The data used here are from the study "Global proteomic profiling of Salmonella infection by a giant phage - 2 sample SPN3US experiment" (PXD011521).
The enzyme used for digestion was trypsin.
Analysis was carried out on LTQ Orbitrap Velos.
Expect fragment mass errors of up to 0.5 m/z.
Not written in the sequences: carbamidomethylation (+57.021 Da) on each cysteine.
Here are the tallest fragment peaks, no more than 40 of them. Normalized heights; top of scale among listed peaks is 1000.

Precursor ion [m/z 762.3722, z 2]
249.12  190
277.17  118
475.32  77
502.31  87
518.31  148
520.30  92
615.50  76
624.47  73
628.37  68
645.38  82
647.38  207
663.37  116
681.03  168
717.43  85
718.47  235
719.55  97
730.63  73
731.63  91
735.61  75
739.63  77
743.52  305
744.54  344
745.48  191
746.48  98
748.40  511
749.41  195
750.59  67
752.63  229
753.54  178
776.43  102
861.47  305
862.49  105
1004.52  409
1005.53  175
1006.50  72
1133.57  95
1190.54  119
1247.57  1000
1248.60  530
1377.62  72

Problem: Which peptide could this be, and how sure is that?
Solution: YLGGEE[Methyl]LTEEEIK, probability 90%

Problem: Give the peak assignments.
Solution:
- a2, 249.12
- b2, 277.17
- b5-H2O, 502.31
- y4, 518.31
- b5, 520.30
- y11-H2O++, 615.50
- y11++, 624.47
- b6-H2O, 645.38
- y5, 647.38
- b6, 663.37
- y12++, 681.03
- y6, 748.40
- y6 isotope, 749.41
- b7, 776.43
- y7, 861.47
- y7 isotope, 862.49
- y8, 1004.52
- y8 isotope, 1005.53
- b9, 1006.50
- y9, 1133.57
- y10, 1190.54
- y11, 1247.57
- y11 isotope, 1248.60
- b12, 1377.62

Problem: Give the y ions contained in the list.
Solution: y4, y5, y6, y7, y8, y9, y10, y11 and y12.

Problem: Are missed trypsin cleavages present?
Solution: It has none.

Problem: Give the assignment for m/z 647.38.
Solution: What appears at m/z 647.38 is y5, namely the last 5 residues (EEEIK), charge 1+.

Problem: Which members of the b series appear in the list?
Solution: b2, b5, b6, b7, b9 and b12.